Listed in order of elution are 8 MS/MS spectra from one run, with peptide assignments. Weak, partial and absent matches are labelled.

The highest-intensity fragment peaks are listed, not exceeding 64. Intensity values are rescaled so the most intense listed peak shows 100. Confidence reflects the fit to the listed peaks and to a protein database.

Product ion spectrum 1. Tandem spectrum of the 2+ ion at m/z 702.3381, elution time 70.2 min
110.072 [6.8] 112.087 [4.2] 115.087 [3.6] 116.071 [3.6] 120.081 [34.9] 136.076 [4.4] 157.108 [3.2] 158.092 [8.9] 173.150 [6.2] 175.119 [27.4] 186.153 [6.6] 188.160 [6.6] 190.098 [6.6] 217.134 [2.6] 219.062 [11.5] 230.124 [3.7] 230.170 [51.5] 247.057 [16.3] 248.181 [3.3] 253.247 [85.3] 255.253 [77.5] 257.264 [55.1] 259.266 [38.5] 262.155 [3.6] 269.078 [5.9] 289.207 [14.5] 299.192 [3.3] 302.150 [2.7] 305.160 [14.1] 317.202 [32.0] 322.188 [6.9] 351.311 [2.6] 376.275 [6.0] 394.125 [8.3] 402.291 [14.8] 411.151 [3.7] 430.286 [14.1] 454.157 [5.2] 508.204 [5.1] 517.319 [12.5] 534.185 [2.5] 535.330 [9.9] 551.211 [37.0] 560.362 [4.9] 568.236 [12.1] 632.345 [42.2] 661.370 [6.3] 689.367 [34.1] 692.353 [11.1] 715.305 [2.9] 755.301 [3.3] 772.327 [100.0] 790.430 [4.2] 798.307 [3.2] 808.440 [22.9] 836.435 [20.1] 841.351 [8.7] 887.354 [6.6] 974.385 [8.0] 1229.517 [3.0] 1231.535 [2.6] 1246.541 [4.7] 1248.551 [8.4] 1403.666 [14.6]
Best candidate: [+229.1629]-SISN[+0.9840]GFPC[+45.9877]FR
Chance of being right: 0.90
Measured neutral mass: 1402.662 Da
Assignments:
- y1, 175.119
- y2, 322.188
- y4, 568.236
- y5, 715.305
- y6, 772.327
- y7, 887.354
- y8, 974.385
- b1, 317.202
- b2, 430.286
- b3, 517.319
- b4, 632.345
- b5, 689.367
- b6, 836.435
- y1-H2O, 157.108
- y1-NH3, 158.092
- y2-NH3, 305.160
- y3-NH3, 454.157
- y4-NH3, 551.211
- y6-NH3, 755.301
- a1, 289.207
- a2, 402.291
- a5, 661.370
- a6, 808.440
- prec, 1403.666
- PC[+45.9877]-CO internal, 219.062
- PC[+45.9877] internal, 247.057
- GFP internal, 302.150
- FPC[+45.9877] internal, 394.125
- R-NH3 immonium, 112.087
- F immonium, 120.081
- tag ion, 230.170

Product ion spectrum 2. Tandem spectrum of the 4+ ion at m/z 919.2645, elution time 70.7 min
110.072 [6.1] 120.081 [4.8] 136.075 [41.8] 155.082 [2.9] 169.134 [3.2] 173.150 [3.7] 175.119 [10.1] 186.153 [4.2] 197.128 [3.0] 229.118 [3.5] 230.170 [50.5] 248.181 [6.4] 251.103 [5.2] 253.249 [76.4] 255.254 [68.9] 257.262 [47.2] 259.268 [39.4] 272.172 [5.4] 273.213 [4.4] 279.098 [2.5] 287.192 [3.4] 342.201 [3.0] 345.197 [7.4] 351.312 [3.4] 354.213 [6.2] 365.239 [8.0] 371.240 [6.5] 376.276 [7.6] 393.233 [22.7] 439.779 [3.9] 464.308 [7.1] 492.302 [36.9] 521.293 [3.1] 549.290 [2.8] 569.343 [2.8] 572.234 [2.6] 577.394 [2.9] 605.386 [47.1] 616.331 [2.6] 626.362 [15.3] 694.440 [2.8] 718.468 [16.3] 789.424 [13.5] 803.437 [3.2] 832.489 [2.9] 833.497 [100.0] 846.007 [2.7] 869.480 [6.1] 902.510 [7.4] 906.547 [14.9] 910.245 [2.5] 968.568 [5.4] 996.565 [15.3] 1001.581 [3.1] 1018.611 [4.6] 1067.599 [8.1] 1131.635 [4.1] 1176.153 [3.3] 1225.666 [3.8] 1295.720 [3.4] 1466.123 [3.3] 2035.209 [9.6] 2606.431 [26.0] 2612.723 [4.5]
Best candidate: (tmt)-YVLLDYAPGTSNDK(tmt)VLYGPTPVRDGFK(tmt) isolated at M+1
Chance of being right: 0.90
Chemical formula: C162[13C]12H269N36[15N]3O47 | Matched intensity: 53% | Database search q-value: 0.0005 | Measured neutral mass: 3673.029 Da (M+1 peak)
Assignments:
- y1, 376.276
- y14, 2035.209
- y17++, 1176.153
- y20, 2606.431
- y20+++, 869.480
- b1, 393.233
- b2, 492.302
- b3, 605.386
- b4, 718.468
- b5, 833.497
- b6, 996.565
- b7, 1067.599
- y8-NH3, 1131.635
- a1, 365.239
- a2, 464.308
- a3, 577.394
- a6, 968.568
- PG internal, 155.082
- PV-CO internal, 169.134
- PV internal, 197.128
- LD internal, 229.118
- DY-CO internal, 251.103
- DY internal, 279.098
- LLD internal, 342.201
- PGTSND internal, 572.234
- F immonium, 120.081
- Y immonium, 136.075
- tag ion, 230.170

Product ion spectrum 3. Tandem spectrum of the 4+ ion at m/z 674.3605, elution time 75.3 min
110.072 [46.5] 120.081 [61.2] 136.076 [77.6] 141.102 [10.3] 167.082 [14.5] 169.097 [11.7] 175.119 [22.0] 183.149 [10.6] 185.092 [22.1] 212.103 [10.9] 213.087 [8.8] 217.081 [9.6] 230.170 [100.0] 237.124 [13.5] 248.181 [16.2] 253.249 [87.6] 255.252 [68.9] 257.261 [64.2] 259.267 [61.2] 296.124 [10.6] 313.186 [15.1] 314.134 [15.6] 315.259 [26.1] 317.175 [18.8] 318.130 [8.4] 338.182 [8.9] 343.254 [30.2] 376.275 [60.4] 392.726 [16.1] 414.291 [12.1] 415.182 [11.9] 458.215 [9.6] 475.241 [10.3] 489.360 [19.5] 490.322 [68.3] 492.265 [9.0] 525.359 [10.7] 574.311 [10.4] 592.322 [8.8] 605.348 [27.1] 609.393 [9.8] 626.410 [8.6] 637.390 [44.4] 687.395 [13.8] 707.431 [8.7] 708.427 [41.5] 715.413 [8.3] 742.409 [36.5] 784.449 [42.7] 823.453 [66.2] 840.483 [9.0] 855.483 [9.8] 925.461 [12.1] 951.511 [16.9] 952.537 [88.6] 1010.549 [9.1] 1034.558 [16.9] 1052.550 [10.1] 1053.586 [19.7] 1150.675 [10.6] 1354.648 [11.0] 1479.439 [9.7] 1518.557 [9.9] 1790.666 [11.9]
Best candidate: (tmt)-IFFAN(deam)QTYLPSETPAPLVHYR
Chance of being right: 0.98
Chemical formula: C125[13C]4H189N28[15N]O34 | Matched intensity: 59% | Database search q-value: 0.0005 | Measured neutral mass: 2693.413 Da
Assignments:
- y1, 175.119
- y2, 338.182
- y3, 475.241
- y4, 574.311
- y5, 687.395
- y6, 784.449
- y6++, 392.726
- y7, 855.483
- y8, 952.537
- y9, 1053.586
- b1, 343.254
- b2, 490.322
- b3, 637.390
- b4, 708.427
- b5, 823.453
- b6, 951.511
- y3-NH3, 458.215
- b7-H2O, 1034.558
- a1, 315.259
- a3, 609.393
- PA-CO internal, 141.102
- PS-H2O internal, 167.082
- PA internal, 169.097
- PS internal, 185.092
- SE internal, 217.081
- PSE-H2O internal, 296.124
- PSE internal, 314.134
- SET internal, 318.130
- PSET internal, 415.182
- H immonium, 110.072
- F immonium, 120.081
- Y immonium, 136.076
- tag ion, 230.170

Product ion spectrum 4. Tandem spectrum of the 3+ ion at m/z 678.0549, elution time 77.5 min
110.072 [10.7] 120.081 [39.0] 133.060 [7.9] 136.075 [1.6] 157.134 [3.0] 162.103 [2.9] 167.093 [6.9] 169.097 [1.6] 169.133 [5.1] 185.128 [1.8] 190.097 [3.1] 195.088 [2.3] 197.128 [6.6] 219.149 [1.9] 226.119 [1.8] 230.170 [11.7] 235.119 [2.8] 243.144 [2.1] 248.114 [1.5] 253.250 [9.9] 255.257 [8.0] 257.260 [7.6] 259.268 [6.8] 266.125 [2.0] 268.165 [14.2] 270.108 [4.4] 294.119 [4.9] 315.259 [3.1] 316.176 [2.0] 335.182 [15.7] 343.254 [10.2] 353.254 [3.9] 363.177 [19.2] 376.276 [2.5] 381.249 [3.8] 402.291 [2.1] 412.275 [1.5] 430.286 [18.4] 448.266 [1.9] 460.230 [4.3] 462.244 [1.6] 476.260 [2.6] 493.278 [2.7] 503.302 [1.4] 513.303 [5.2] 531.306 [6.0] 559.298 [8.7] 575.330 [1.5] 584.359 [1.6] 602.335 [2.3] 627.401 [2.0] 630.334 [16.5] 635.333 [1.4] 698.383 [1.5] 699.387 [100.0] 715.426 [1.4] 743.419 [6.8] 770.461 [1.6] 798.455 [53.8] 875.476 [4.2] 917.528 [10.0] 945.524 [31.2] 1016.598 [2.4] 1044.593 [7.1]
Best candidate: (tmt)-LSPGDVFVIPAGHPVAIN
Chance of being right: 0.99
Chemical formula: C92[13C]4H151N22[15N]O25 | Matched intensity: 77% | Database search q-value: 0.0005 | Measured neutral mass: 2031.143 Da
Assignments:
- y1, 133.060
- y5, 513.303
- y9, 875.476
- b1, 343.254
- b2, 430.286
- b4, 584.359
- b5, 699.387
- b6, 798.455
- b7, 945.524
- b8, 1044.593
- b2-H2O, 412.275
- a1, 315.259
- a2, 402.291
- a6, 770.461
- a7, 917.528
- a8, 1016.598
- AI-CO internal, 157.134
- GH-CO internal, 167.093
- PA internal, 169.097
- PV-CO internal, 169.133
- AI internal, 185.128
- GH internal, 195.088
- PV internal, 197.128
- PAG internal, 226.119
- HP internal, 235.119
- AGH internal, 266.125
- PVA internal, 268.165
- PGD internal, 270.108
- PAGH internal, 363.177
- VIPA internal, 381.249
- PAGHP internal, 460.230
- PAGHPV internal, 559.298
- H immonium, 110.072
- F immonium, 120.081
- tag ion, 230.170

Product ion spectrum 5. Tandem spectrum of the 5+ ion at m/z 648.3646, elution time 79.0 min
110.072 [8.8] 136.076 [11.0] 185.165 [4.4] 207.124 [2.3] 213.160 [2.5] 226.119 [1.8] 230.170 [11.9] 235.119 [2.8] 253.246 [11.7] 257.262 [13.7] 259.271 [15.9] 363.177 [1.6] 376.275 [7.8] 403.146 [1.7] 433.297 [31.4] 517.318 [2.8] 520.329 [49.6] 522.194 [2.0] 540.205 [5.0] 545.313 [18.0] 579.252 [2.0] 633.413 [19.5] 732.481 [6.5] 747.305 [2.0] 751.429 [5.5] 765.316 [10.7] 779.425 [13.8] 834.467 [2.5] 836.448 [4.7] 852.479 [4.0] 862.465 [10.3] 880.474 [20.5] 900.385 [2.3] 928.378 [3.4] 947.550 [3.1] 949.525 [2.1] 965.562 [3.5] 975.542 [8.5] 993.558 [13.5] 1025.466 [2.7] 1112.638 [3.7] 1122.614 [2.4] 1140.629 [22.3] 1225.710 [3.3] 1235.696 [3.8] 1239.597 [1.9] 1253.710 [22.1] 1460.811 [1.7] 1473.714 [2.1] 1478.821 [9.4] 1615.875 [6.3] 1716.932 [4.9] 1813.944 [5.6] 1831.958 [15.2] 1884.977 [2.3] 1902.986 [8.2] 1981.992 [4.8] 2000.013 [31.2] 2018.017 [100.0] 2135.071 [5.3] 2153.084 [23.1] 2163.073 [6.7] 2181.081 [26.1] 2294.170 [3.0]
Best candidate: (tmt)-SK(succ)PHTIFLPQHTDADYILVVLSGK(tmt)
Chance of being right: 0.90
Chemical formula: C144[13C]8H239N33[15N]2O42 | Matched intensity: 85% | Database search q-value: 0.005 | Measured neutral mass: 3236.787 Da
Assignments:
- y1, 376.275
- y2, 433.297
- y3, 520.329
- y4, 633.413
- y5, 732.481
- b2, 545.313
- b4, 779.425
- b5, 880.474
- b6, 993.558
- b7, 1140.629
- b8, 1253.710
- b10, 1478.821
- b11, 1615.875
- b12, 1716.932
- b13, 1831.958
- b14, 1902.986
- b15, 2018.017
- b16, 2181.081
- b17, 2294.170
- b5-H2O, 862.465
- b6-H2O, 975.542
- b7-H2O, 1122.614
- b8-H2O, 1235.696
- b10-H2O, 1460.811
- b13-H2O, 1813.944
- b14-H2O, 1884.977
- b15-H2O, 2000.013
- b16-H2O, 2163.073
- a2, 517.318
- a4, 751.429
- a5, 852.479
- a6, 965.562
- a8, 1225.710
- a16, 2153.084
- LV-CO internal, 185.165
- PH-CO internal, 207.124
- LV internal, 213.160
- PQ internal, 226.119
- PH internal, 235.119
- PQH internal, 363.177
- TDAD internal, 403.146
- PQHTD internal, 579.252
- H immonium, 110.072
- Y immonium, 136.076
- tag ion, 230.170

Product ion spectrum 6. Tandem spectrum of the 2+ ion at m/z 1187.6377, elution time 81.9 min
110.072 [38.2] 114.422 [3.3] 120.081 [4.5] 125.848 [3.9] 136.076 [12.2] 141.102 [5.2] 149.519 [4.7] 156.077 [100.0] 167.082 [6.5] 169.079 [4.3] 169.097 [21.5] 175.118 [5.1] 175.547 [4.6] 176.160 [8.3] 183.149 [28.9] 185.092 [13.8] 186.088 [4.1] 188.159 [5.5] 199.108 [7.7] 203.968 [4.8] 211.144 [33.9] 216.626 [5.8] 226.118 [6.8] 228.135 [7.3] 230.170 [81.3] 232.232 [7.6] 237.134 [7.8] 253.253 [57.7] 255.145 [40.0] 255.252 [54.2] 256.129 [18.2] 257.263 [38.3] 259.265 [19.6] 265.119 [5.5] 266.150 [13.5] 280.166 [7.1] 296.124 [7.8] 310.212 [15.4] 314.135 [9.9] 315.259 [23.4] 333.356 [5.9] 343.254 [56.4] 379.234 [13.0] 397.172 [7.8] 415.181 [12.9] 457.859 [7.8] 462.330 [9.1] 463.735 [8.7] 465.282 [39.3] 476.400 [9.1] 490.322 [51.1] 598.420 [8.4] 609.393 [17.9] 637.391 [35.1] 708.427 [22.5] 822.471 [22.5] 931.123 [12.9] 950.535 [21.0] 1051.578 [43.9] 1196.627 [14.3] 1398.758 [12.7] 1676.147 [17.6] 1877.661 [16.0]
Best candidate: (tmt)-IFFANQTYLPSETPAPLVH
Chance of being right: 0.99
Chemical formula: C110[13C]4H169N24[15N]O30 | Matched intensity: 69% | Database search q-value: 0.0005 | Measured neutral mass: 2373.261 Da
Assignments:
- y1, 156.077
- y2, 255.145
- y4, 465.282
- b1, 343.254
- b2, 490.322
- b3, 637.391
- b4, 708.427
- b5, 822.471
- b6, 950.535
- b7, 1051.578
- y2-H2O, 237.134
- b8-H2O, 1196.627
- a1, 315.259
- a2, 462.330
- a3, 609.393
- PA-CO internal, 141.102
- PS-H2O internal, 167.082
- PA internal, 169.097
- LP-CO internal, 183.149
- PS internal, 185.092
- AN internal, 186.088
- TP internal, 199.108
- LP internal, 211.144
- TY internal, 265.119
- PAP internal, 266.150
- PSE-H2O internal, 296.124
- PLV internal, 310.212
- PSE internal, 314.135
- PAPL internal, 379.234
- PSET internal, 415.181
- H immonium, 110.072
- F immonium, 120.081
- Y immonium, 136.076
- tag ion, 230.170

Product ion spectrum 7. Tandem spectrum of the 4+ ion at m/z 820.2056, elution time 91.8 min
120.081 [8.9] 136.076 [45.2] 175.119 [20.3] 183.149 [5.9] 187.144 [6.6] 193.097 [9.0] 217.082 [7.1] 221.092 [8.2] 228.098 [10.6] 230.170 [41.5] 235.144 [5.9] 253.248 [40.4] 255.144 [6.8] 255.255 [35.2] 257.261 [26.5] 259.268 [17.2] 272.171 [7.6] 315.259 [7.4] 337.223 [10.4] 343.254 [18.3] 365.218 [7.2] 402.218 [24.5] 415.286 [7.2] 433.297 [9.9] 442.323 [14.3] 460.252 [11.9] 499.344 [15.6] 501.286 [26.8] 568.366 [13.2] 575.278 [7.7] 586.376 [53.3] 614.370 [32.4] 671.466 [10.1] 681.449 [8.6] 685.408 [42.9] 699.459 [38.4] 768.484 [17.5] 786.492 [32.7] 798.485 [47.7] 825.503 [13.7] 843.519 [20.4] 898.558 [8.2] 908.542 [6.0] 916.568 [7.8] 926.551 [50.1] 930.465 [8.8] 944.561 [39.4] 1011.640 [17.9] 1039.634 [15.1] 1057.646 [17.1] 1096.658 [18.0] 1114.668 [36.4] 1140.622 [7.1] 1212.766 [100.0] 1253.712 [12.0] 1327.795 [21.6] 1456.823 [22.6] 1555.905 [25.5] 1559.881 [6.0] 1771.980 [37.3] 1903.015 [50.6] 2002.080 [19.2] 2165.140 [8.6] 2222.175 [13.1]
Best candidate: unassigned
Measured neutral mass: 3276.793 Da

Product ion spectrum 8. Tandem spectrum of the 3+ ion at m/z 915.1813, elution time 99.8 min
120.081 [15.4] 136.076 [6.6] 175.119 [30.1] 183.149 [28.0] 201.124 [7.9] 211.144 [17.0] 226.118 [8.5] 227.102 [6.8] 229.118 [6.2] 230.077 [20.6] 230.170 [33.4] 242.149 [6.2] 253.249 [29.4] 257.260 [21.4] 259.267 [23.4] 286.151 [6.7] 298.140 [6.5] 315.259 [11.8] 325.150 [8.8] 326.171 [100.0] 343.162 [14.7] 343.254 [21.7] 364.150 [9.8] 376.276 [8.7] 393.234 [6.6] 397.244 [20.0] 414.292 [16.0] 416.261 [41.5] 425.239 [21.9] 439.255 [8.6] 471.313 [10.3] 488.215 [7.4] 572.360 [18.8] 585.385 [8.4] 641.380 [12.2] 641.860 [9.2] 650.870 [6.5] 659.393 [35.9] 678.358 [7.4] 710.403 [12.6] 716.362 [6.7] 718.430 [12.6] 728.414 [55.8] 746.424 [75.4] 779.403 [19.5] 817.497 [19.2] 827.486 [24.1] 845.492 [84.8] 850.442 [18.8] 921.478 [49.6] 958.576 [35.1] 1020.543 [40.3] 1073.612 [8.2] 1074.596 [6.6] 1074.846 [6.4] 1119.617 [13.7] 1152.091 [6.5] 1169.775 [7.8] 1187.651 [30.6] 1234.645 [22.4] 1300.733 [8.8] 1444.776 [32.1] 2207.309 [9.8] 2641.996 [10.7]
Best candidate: (tmt)-LAGTSSVINNLPLDVVAATFN(deam)LQR
Chance of being right: 0.98
Chemical formula: C119[13C]4H204N31[15N]O38 | Matched intensity: 75% | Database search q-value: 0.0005 | Measured neutral mass: 2742.522 Da
Assignments:
- y1, 175.119
- y3, 416.261
- y5, 678.358
- y6, 779.403
- y7, 850.442
- y8, 921.478
- y9, 1020.543
- y10, 1119.617
- y11, 1234.645
- y13, 1444.776
- b1, 343.254
- b2, 414.292
- b3, 471.313
- b4, 572.360
- b5, 659.393
- b6, 746.424
- b7, 845.492
- b8, 958.576
- y2-NH3, 286.151
- b5-H2O, 641.380
- b6-H2O, 728.414
- b7-H2O, 827.486
- a1, 315.259
- a6, 718.430
- a7, 817.497
- LP-CO internal, 183.149
- LD-CO internal, 201.124
- LP internal, 211.144
- LD internal, 229.118
- LQ internal, 242.149
- PLD internal, 326.171
- TFN(deam) internal, 364.150
- PLDV internal, 425.239
- LPLD internal, 439.255
- F immonium, 120.081
- tag ion, 230.170

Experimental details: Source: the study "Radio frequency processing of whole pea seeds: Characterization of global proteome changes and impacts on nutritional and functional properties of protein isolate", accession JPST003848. The origin of the sample is Lathyrus oleraceus subsp. oleraceus. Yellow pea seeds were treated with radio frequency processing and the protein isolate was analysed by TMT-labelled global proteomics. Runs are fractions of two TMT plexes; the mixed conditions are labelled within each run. The proteins underwent trypsin digestion. Acquired on Q Exactive.